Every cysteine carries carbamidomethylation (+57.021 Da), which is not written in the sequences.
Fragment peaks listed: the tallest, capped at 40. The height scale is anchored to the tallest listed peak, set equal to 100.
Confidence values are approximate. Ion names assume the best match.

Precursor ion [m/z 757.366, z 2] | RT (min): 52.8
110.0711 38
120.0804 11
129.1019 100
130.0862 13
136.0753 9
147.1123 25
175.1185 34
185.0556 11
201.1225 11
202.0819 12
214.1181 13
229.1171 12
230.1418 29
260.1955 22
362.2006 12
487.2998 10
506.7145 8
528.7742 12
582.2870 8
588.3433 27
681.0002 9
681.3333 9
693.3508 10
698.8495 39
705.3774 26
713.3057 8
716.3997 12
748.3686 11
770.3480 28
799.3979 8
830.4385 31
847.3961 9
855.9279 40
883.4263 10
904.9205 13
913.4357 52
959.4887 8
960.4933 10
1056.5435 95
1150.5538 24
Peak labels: 175.12 [y1], 487.30 [y5], 588.34 [y6], 716.40 [y7], 830.44 [y8], 959.49 [y9], 1056.54 [y10], 528.77 [y10++], 229.12 [b2], 201.12 [a2], 748.37 [parent-H2O++]
Possible peptides:
1. IDNDPENQTAGLAR 0.99
Mods: none
Protein's organism: Mytilus edulis
Precursor neutral mass: 1512.717 Da
Order taken from the database: I1-D2, N3-D4, A10-A13

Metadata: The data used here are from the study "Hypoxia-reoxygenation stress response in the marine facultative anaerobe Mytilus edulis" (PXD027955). Biological source: Mytilus edulis. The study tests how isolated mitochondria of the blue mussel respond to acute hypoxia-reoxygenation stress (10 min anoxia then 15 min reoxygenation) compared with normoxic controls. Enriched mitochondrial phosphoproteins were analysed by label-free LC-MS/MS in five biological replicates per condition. Recorded for this sample: material: digestive gland mitochondria; extract: phosphoprotein enrichment; treatment: hypoxia-reoxygenation (10 min anoxia, 15 min reoxygenation). Protease: trypsin. Which instrument? Q Exactive.